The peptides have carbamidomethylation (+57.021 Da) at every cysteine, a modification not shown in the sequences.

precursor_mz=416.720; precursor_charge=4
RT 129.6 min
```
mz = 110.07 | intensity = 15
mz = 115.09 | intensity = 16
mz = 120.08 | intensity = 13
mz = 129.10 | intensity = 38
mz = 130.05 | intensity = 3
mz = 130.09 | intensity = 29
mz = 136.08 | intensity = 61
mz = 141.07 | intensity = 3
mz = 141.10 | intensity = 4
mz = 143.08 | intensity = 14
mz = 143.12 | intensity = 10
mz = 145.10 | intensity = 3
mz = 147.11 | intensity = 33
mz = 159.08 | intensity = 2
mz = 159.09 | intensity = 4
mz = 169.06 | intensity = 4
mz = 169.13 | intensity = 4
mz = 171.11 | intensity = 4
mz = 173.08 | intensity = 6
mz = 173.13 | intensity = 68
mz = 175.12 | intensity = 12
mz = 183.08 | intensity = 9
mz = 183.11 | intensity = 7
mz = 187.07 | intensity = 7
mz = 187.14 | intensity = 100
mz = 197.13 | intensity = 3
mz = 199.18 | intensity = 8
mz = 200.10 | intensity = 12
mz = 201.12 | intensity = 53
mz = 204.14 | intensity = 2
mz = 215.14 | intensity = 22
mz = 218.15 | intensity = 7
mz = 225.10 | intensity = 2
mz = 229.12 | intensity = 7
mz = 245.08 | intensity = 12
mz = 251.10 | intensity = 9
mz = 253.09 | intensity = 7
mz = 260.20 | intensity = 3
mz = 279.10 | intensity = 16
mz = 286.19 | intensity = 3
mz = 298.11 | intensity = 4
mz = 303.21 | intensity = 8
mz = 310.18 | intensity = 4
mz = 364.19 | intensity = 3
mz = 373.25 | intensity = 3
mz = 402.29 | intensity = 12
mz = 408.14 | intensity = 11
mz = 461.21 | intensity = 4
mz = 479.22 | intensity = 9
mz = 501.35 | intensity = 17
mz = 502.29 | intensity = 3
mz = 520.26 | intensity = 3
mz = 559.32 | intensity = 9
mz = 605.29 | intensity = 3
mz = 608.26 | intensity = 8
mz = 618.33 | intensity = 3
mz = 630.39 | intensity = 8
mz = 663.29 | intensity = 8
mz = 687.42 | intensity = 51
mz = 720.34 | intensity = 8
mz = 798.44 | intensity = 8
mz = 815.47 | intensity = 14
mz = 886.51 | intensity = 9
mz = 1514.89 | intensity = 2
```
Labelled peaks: 147.11: y(1); 303.21: y(2); 402.29: y(3); 501.35: y(4); 630.39: y(5); 687.42: y(6); 815.47: y(7); 886.51: y(8); 201.12: b(2); 364.19: b(3); 479.22: b(4); 608.26: b(5); 129.10: y(1)-H2O; 130.09: y(1)-NH3; 286.19: y(2)-NH3; 798.44: y(7)-NH3; 183.11: b(2)-H2O; 461.21: b(4)-H2O; 173.13: a(2); 115.09: AA-CO internal; 143.08: AA internal; 143.12: VA-CO internal; 159.08: GE-CO internal; 169.06: GE-H2O internal; 171.11: VA internal; 187.07: GE internal; 200.10: AQ internal; 229.12: EV internal; 245.08: DE internal; 251.10: YD-CO internal; 279.10: YD internal; 408.14: YDE internal; 136.08: Y immonium
Top hit: SLYDEVAAQGEVVRK [probable]
Mods: none
Formula: C72H118N20O25
Protein match: Bifunctional glutamate/proline--tRNA ligase (EPRS1, P07814)
Location: 825-839
Organism: Homo sapiens
Residues the ladder does not order: S1-L2, V6-A7

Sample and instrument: Sample origin: Homo sapiens. Recorded for this sample: strain: HEK293T; material: cells; method: Q Exactive, data-dependent MS/MS. The digestion used trypsin. Frag. method: HCD.